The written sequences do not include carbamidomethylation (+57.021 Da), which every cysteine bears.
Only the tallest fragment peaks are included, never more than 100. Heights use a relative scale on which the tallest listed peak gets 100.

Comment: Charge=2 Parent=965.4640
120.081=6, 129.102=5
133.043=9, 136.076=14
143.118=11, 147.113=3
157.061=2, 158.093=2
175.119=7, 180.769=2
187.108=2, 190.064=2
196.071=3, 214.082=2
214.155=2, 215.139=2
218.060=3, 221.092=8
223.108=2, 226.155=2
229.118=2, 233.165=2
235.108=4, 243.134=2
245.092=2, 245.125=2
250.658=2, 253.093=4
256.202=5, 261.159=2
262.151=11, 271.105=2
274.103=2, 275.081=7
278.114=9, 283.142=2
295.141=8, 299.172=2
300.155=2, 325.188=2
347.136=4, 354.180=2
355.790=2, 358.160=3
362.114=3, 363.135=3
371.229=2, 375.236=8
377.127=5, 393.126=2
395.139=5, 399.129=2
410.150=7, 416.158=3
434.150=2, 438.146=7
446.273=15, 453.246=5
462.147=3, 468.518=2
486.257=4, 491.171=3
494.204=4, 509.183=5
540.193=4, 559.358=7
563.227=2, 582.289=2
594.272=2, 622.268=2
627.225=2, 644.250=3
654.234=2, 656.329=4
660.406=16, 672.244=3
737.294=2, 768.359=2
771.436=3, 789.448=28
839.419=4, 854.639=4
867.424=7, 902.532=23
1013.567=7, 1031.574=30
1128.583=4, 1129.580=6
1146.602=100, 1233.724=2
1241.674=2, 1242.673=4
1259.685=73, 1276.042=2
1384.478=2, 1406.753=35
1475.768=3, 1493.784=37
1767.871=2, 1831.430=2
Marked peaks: no ion series assigned
Peptide: none found

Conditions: Sampled organism(s): Borreliella burgdorferi. Conditions of this sample: run type: fraction series; strain: B31-5A4; extract: total proteome, high pH reversed-phase fractionation; fraction: fraction 3.